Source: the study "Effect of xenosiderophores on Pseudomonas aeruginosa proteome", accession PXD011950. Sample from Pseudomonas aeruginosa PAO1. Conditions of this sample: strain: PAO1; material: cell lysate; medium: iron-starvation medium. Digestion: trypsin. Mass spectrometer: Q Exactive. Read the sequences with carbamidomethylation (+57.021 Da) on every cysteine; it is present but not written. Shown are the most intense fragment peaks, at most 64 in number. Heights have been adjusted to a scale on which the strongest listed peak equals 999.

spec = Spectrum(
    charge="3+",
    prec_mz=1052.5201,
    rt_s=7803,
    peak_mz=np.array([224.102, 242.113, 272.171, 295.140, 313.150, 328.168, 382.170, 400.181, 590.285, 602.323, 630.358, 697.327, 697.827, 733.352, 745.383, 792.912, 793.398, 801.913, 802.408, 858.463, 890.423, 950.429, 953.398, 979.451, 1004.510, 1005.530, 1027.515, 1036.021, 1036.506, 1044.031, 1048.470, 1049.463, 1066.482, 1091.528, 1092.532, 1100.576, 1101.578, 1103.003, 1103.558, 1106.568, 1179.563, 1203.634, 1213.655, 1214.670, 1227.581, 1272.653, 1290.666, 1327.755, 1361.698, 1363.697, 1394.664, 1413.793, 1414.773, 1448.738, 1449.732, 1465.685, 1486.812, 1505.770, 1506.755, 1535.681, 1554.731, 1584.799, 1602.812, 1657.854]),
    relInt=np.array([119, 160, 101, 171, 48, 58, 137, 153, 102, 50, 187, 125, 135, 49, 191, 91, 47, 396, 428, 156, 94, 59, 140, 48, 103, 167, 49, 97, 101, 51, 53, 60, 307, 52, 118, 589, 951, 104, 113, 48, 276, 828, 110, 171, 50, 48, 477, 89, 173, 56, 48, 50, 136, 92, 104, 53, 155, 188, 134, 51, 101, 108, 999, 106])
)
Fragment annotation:
224.102	internal-PGS-H2O
242.113	internal-PGS
313.150	internal-APGS
400.181	internal-PGSAS
602.323	y10++
630.358	y5
745.383	y6
792.912	y15-H2O++
793.398	y15-NH3++
801.913	y15++
802.408	y15++ isotope
858.463	y7
953.398	b9
1005.530	y8
1048.470	b10-H2O
1049.463	b10-NH3
1066.482	b10
1106.568	y9
1179.563	b11
1203.634	y10
1272.653	y11-H2O
1290.666	y11
1361.698	y12
1448.738	y13
1449.732	y13 isotope
1465.685	b14-NH3
1505.770	y14
1584.799	y15-H2O
1602.812	y15
Leading candidate: LGADGNYFDLLMTAAPGSASPTFLDENVLR
Match confidence: high
Modifications: none; Chemical formula: C140H215N35O46S; Calculated monoisotopic mass: 3154.5281 Da; Intensity explained: 57%; Bonds covered: 14 of 29; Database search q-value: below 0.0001; From protein: Anthraniloyl-CoA anthraniloyltransferase (pqsD, P20582); Location: 184-213; Organism: Pseudomonas aeruginosa; Observed mass: 3154.538 Da